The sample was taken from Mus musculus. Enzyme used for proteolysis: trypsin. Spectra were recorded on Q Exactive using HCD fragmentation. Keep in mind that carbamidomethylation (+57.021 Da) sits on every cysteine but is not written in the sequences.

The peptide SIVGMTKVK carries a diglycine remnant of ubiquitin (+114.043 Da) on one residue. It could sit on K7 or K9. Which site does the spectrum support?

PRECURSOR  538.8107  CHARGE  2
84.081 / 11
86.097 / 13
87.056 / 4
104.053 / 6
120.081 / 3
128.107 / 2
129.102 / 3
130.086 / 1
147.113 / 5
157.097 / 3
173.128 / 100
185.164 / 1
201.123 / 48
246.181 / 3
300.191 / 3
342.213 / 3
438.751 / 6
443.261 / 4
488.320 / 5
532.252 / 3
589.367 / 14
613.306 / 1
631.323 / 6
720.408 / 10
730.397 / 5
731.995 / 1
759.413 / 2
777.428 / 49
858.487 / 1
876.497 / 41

K7 bears the modification, and the peptide is SIVGMTK[GG]VK. y1 at 147.113 and y2 at 246.181: consistent with K7, not with K9.

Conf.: near certain, 99%
Peak annotations: 147.11 [y1], 246.18 [y2], 488.32 [y3], 589.37 [y4], 720.41 [y5], 777.43 [y6], 876.50 [y7], 438.75 [y7^2], 201.12 [b2], 300.19 [b3], 129.10 [y1-H2O], 130.09 [y1-NH3], 759.41 [y6-H2O], 858.49 [y7-H2O], 173.13 [a2], 157.10 [int VG], 342.21 [int K[GG]V], 443.26 [int TK[GG]V], 532.25 [int GMTK[GG]], 84.08 [Imm-K-NH3], 86.10 [Imm-L/I], 104.05 [Imm-M]